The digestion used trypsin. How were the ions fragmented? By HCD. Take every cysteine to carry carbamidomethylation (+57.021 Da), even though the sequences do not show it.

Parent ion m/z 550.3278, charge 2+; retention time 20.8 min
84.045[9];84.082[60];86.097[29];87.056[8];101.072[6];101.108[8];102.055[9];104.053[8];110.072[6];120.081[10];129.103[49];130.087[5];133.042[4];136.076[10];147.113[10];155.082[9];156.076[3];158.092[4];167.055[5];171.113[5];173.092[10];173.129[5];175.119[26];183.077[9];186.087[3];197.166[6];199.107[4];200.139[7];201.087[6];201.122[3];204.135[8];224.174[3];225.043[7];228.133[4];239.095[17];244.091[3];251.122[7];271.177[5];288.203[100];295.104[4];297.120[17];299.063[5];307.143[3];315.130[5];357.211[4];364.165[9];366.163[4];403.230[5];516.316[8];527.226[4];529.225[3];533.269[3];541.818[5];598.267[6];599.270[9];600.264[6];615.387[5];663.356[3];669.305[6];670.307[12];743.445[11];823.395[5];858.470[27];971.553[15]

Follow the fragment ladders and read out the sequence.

Precursor at m/z 550.3278 and 2+, hence neutral mass 1098.641 Da.

y series | from C-terminus | start H2O + H+ (19.018):
y1 175.119: +156.101 = R
y3 403.230: +228.111 = maybe D + L/I, or E + V, or M + P; order not shown
y4 516.316: +113.086 = L/I
y5 615.387: +99.071 = V
y6 743.445: +128.058 = Q
y7 858.470: +115.025 = D
y8 971.553: +113.083 = L/I
Interval from the last y ion to the full peptide (MH+): 128.10 = K

The steps fix KLDQVL<gap 228.111>R, where a mass stands for residues that they leave open. Mass does not tell L from I, so L stands for either.

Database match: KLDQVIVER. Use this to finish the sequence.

Gap 228.111 -> VE (228.111)
Total: 1098.640 Da calculated, 1098.641 Da from the precursor.

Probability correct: 99%
Marked peaks: 175.12 y1+, 403.23 y3+, 516.32 y4+, 615.39 y5+, 743.45 y6+, 858.47 y7+, 971.55 y8+, 357.21 b3+, 158.09 y1-NH3+, 224.17 b2-H2O+, 101.11 a1+, 541.82 precursor-NH3++, 84.05 immonium E-H2O, 84.08 immonium K-NH3, 86.10 immonium L/I, 101.07 immonium Q, 102.06 immonium E
Likely interfering peptide: EANLAAYCGK (2+, m/z 548.76): 147.11 y1+, 201.09 b2+, 204.14 y2+, 315.13 b3+, 364.17 y3+, 527.23 y4+, 598.27 y5+, 669.31 y6+